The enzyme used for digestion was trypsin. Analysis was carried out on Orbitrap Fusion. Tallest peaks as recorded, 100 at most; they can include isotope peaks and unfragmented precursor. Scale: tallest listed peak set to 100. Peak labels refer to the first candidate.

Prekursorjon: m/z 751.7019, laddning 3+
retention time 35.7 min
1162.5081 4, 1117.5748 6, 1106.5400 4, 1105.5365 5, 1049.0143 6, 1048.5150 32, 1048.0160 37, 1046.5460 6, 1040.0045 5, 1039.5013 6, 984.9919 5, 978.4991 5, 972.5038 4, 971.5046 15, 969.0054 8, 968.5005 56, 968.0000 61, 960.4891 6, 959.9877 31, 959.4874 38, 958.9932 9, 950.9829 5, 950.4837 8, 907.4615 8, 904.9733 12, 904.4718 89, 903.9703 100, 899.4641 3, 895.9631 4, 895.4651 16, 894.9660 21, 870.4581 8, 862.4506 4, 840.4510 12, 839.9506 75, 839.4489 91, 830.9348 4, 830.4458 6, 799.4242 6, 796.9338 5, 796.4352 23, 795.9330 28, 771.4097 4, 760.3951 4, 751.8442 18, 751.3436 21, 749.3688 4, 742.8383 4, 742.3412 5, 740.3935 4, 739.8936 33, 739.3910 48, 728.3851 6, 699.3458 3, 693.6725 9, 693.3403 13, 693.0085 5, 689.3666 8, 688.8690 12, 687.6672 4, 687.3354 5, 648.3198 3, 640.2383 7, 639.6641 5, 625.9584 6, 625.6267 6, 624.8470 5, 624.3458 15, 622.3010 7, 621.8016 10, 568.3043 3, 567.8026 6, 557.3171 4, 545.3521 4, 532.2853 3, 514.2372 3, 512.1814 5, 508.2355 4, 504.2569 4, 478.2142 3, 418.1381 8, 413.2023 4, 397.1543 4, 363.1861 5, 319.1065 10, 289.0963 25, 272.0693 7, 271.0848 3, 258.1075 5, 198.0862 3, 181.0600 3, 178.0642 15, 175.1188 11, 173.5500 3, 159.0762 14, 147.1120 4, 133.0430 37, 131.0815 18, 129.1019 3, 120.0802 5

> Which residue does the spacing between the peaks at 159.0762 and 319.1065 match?
Measured gap 160.0303 versus residue mass 160.0306: a match to cysteine (C) with carbamidomethylation.

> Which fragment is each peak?
y(15) 2+: 903.97
y(14) 2+: 839.45
y(15) 2+ iso1: 904.47
y(14) 2+ iso1: 839.95
y(16) 2+: 968.00
y(16) 2+ iso1: 968.50
y(12) 2+: 739.39
y(16)-NH3 2+: 959.49
C(cam) immonium: 133.04
y(17) 2+: 1048.02
y(12) 2+ iso1: 739.89
y(17) 2+ iso1: 1048.52
y(16)-NH3 2+ iso1: 959.99
y(13) 2+: 795.93
internal C(+57.02)Q: 289.10
y(13) 2+ iso1: 796.44
y(15)-H2O 2+: 894.97
a(2): 131.08
y(15)-H2O 2+ iso1: 895.47
y(10) 2+: 624.35
b(2): 159.08
y(14) 2+ iso2: 840.45
y(15) 2+ iso2: 904.97
y(11) 2+: 688.87
y(1): 175.12
b(3): 319.11
y(16)-H2O 2+: 958.99
internal C(+57.02)QE: 418.14
y(16) 2+ iso2: 969.01
y(11) 2+ iso1: 689.37
y(8)-NH3: 1046.55
y(17) 2+ iso2: 1049.01
y(9) 2+: 567.80
y(9)-NH3: 1117.57
y(14)-H2O 2+: 830.45
y(16)-NH3 2+ iso2: 960.49
y(17)-NH3 2+: 1039.50
internal QE: 258.11
y(10) 2+ iso1: 624.85
F immonium: 120.08
y(17)-NH3 2+ iso1: 1040.00
y(13) 2+ iso2: 796.93
y(12) 2+ iso2: 740.39
y(6)-NH3: 771.41
y(14)-NH3 2+: 830.93
y(4): 545.35
y(15)-H2O 2+ iso2: 895.96
y(7)-NH3: 899.46
y(9) 2+ iso1: 568.30
y(8) 2+: 532.29

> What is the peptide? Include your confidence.
1) SAC(+57.02)QESLTELAFQNETLRR - secure

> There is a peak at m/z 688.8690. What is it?
You are looking at y(11) 2+ at m/z 688.8690, which corresponds to the last 11 residues (ELAFQNETLRR), charge 2+.

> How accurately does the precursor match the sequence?
The error is -0.7 ppm relative to the theoretical m/z of 751.7025.

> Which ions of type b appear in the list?
b2 and b3.